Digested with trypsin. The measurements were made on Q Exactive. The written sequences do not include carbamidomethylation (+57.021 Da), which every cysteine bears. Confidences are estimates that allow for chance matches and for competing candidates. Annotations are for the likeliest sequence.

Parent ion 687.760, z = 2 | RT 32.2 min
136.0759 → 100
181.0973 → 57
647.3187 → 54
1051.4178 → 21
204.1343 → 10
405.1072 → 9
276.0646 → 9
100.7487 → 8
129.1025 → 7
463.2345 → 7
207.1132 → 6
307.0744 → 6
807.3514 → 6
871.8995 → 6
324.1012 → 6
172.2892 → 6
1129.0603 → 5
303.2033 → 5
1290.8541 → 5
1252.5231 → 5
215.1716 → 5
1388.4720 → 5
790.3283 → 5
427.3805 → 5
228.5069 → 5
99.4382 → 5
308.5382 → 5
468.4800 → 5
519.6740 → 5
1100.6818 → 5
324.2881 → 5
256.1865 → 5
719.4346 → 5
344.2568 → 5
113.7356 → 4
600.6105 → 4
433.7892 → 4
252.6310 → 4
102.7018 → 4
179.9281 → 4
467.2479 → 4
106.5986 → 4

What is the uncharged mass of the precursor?
1373.505 Da, from (m/z − 1.00728) × 2.

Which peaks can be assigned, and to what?
imm Y (136.0759); y6+ (647.3187); y9+ (1051.4178); y2+ (204.1343); int. CDE (405.1072); int. CD (276.0646); y1-H2O+ (129.1025); y4+ (463.2345); y7+ (807.3514); b2+ (324.1012); y3+ (303.2033); y7-NH3+ (790.3283)

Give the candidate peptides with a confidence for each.
YCDECPSCVGK - 99%

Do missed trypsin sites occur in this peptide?
There are none.

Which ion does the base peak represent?
m/z 136.0759 is due to imm Y, that is, the immonium ion of tyrosine.

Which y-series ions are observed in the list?
y2, y3, y4, y6, y7 and y9.